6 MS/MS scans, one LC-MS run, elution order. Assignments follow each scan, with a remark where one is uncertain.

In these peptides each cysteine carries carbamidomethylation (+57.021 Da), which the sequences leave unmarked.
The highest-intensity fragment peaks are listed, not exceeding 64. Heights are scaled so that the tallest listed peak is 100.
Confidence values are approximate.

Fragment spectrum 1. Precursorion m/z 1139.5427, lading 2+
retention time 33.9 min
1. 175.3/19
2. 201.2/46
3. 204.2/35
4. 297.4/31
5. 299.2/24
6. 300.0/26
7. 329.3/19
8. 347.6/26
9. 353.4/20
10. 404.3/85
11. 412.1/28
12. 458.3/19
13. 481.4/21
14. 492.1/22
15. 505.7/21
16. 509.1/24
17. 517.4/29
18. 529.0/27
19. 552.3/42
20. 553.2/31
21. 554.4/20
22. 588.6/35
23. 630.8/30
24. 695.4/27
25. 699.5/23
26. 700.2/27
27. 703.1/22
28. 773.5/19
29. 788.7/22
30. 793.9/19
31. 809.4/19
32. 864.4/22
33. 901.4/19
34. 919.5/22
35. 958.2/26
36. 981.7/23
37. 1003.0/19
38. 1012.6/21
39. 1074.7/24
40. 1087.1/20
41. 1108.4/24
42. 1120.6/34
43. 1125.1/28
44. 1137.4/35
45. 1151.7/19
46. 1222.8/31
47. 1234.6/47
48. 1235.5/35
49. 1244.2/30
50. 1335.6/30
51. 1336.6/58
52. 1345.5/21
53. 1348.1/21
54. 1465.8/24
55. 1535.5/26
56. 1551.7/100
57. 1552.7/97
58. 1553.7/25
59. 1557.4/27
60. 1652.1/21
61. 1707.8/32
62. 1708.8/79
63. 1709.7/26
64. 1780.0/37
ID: EALGQAGVSETDNSSQ[Deamidated]DALGLSK
Est. probability: 0.90
Alternatives: EALGQAGVSETDN[Deamidated]SSQDALGLSK (0.05)
Formula: C92H152N26O41
Theoretical neutral mass: 2277.0608 Da
Cleavages seen: 11 of 22
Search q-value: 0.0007
Protein: Liprin-alpha-1 (PPFIA1, Q13136)
Protein positions: 825-847
Organism: Homo sapiens
Matched peaks (first sequence): 404.3 is y4, 517.4 is y5, 588.6 is y6, 919.5 is y9, 1120.6 is y11, 1336.6 is y13, 1465.8 is y14, 1552.7 is y15, 1708.8 is y17, 1780.0 is y18, 201.2 is b2, 329.3 is y3-H2O, 901.4 is y9-H2O, 353.4 is b4-H2O, 481.4 is b5-H2O, 552.3 is b6-H2O, 1553.7 is y15 13C, 1709.7 is y17 13C

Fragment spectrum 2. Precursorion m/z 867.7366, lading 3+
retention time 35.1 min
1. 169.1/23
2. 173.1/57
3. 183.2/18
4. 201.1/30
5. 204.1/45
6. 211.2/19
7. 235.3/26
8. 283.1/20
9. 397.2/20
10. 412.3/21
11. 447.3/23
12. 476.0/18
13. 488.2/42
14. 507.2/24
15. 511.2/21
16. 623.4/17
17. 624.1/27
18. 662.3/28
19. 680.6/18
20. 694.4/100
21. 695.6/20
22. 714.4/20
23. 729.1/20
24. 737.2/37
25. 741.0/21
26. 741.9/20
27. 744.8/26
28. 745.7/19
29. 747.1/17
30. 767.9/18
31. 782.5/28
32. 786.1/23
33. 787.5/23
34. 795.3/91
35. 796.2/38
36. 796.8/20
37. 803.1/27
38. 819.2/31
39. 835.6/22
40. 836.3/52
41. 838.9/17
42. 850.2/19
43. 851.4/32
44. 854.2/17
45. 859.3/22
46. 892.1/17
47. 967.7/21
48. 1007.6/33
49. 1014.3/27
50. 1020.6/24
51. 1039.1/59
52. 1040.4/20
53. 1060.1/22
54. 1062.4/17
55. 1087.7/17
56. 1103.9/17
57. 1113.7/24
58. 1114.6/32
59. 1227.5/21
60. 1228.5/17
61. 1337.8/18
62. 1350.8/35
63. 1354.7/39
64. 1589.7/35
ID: IPVSQPGM[Oxidation]ADPHQLFDDTSSAQ[Deamidated]SR
Est. probability: 0.55
Alternatives: none close
Matched peaks: 737.2 is y7, 1114.6 is y10, 1227.5 is y11, 747.1 is y13^2, 1589.7 is y14, 795.3 is y14^2, 1039.1 is y19^2, 211.2 is b2, 397.2 is b4, 624.1 is b12^2, 744.8 is b14^2, 662.3 is b7-NH3, 183.2 is a2, 507.2 is b5-H2O or b10^2, 1228.5 is y11 13C

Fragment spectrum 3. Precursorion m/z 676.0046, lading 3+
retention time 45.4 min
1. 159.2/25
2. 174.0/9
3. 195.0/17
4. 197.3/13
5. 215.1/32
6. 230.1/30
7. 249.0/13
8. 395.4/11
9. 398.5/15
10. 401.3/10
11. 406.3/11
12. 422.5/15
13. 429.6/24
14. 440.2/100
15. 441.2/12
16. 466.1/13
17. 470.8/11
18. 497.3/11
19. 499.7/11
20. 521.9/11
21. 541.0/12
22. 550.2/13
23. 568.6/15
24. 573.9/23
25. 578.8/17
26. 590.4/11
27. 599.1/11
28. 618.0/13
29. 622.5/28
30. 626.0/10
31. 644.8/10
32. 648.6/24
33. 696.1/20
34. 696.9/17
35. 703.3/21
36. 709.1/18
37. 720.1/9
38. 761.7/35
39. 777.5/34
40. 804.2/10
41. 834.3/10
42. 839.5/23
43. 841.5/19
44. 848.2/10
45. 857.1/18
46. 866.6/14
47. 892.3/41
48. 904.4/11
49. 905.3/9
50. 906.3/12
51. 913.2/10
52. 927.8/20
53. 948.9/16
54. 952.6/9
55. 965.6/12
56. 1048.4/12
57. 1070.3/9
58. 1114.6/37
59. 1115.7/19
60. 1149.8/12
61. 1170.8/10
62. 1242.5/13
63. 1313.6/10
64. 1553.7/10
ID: ELTQYFGVNDRFDPPVK selected as M+1
Est. probability: 0.85
Alternatives: ELTQ[Deamidated]YFGVNDRFDPPVK (0.10)
Formula: C93H137N23O28
Theoretical neutral mass: 2024.0003 Da
Cleavages seen: 7 of 16
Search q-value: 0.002
Protein: Protein FAM204A (FAM204A, Q9H8W3)
Protein positions: 129-145
Organism: Homo sapiens
Matched peaks (first sequence): 440.2 is y4, 622.5 is y11^2, 696.1 is y12^2, 1553.7 is y13, 777.5 is y13^2, 892.3 is y15^2, 948.9 is y16^2, 839.5 is b7, 215.1 is a2, 841.5 is y14^2 or y7-NH3, 441.2 is y4 13C

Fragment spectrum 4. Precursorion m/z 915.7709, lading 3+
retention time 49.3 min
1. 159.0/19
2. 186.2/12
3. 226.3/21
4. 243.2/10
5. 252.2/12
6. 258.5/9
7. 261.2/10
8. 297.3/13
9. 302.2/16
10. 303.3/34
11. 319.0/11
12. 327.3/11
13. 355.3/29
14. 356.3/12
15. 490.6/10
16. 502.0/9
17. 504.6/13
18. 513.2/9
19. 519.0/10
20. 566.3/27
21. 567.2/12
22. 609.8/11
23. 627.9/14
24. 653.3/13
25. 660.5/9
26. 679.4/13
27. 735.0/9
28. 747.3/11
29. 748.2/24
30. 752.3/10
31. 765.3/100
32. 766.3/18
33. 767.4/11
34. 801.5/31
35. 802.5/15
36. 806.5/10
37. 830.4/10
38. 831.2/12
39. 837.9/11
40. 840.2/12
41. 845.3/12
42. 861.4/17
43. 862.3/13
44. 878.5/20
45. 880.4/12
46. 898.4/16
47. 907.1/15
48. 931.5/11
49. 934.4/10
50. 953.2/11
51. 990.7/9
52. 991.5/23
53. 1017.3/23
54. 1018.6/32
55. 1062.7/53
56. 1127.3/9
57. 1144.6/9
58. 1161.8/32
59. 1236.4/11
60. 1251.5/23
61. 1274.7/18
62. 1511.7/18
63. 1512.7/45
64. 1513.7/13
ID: NHNSLLSLPQEPYSFSEPAQQAMR selected as M+1
Est. probability: 0.35
Alternatives: NHNSLLSLPQEPYSFSEPAQQ[Deamidated]AMR (0.25); NHNSLLSLPQEPYSFSEPAQ[Deamidated]QAMR (0.25)
Protein: Lysosomal alpha-glucosidase (GAA, P10253)
Protein positions: 673-696
Organism: Homo sapiens
Matched peaks (first sequence): 801.5 is y7, 1017.3 is y9, 1251.5 is y11, 1511.7 is y13, 252.2 is b2, 566.3 is b5, 679.4 is b6, 861.4 is b8-H2O, 747.3 is b13^2 or y13-H2O^2, 567.2 is b5 13C, 802.5 is y7 13C

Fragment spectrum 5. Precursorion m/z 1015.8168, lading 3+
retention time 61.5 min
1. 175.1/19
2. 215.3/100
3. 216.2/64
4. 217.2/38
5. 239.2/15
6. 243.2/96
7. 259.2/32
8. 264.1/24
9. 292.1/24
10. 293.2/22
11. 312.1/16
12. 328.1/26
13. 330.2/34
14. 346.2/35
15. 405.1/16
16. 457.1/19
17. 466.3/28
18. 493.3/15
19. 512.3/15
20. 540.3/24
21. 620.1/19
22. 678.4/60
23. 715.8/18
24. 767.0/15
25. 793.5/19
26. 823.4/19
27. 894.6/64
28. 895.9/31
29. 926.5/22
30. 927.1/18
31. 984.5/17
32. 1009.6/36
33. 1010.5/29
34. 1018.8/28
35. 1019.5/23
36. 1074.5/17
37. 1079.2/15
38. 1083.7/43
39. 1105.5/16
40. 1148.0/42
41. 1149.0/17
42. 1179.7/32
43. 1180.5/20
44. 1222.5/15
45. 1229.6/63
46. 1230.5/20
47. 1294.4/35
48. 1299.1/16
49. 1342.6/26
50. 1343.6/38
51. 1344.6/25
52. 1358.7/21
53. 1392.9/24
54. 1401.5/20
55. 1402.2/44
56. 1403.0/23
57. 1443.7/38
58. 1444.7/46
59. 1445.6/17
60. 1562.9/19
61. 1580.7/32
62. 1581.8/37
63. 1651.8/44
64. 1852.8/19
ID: none found

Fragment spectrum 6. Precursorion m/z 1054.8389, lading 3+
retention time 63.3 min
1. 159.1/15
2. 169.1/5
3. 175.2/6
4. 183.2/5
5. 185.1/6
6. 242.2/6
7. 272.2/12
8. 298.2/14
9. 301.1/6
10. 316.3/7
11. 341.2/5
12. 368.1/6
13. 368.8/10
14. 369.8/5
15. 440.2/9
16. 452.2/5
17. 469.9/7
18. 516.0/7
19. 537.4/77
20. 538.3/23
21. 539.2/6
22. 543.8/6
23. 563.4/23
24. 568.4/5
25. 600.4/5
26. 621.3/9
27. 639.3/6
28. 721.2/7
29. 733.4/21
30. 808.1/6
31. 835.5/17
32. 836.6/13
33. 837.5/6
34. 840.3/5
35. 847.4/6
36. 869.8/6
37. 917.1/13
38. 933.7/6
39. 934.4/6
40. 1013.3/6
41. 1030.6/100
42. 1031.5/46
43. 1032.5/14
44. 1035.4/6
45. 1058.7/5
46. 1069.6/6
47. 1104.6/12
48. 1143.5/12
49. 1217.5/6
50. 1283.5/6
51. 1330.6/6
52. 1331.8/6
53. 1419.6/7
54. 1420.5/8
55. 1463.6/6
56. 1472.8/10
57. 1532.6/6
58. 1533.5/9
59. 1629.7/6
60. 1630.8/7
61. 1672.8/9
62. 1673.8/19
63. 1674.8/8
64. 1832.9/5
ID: TTLAYGDMNHEWIGNEWLPSLGLPQYR selected as M+1
Est. probability: 0.65
Alternatives: TTLAYGDMNHEWIGN[Deamidated]EWLPSLGLPQYR (0.10)
Matched peaks (first sequence): 563.4 is y4, 733.4 is y6, 933.7 is y8, 1030.6 is y9, 516.0 is y9^2, 1143.5 is y10, 1629.7 is y14, 316.3 is b3, 1104.6 is b10, 1419.6 is b12, 1532.6 is b13, 1832.9 is b16, 917.1 is b16^2, 185.1 is b2-H2O, 298.2 is b3-H2O, 835.5 is b8-H2O, 159.1 is immonium W, 1031.5 is y9 13C, 1420.5 is b12 13C, 1630.8 is y14 13C

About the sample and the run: The study's record names Homo sapiens and Human coronavirus OC43. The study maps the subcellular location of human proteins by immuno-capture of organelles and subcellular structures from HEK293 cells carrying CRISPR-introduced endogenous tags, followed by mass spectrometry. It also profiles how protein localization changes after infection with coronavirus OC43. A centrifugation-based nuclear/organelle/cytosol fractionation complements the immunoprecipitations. Recorded for this sample: strain: HEK293; material: cells. Proteolysis was carried out with trypsin. Fragmentation was carried out by HCD, with Orbitrap Fusion Lumos as the instrument. MS2 resolution: low (0.5 m/z tolerance).